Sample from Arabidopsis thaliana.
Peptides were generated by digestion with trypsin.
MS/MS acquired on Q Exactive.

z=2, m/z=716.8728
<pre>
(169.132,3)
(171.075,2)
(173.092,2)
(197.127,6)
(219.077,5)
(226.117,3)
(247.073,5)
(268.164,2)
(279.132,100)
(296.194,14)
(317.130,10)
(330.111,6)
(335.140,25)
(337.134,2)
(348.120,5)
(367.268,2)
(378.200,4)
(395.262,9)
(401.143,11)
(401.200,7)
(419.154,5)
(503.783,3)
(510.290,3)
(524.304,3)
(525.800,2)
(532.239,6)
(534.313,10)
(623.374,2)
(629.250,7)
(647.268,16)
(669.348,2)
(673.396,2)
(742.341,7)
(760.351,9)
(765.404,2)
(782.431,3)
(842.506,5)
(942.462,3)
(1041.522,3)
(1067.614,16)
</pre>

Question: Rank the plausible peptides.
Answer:
1. DMTALDIPVVVPY (firm)

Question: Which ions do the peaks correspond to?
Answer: y2 279.132; y3 378.200; y6 673.396; b2 247.073; b3 348.120; b4 419.154; b5 532.239; b6 647.268; b7 760.351; y10-18 1067.614; b3-18 330.111; b4-18 401.143; b6-18 629.250; b7-18 742.341; a2 219.077; int PV-28 169.132; int TA 173.092; int PV 197.127; int PVV 296.194; int PVVV 395.262; int TALD 401.200

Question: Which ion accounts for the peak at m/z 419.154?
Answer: mz=419.154; ion=b4; description=the first 4 residues (DMTA), charge 1+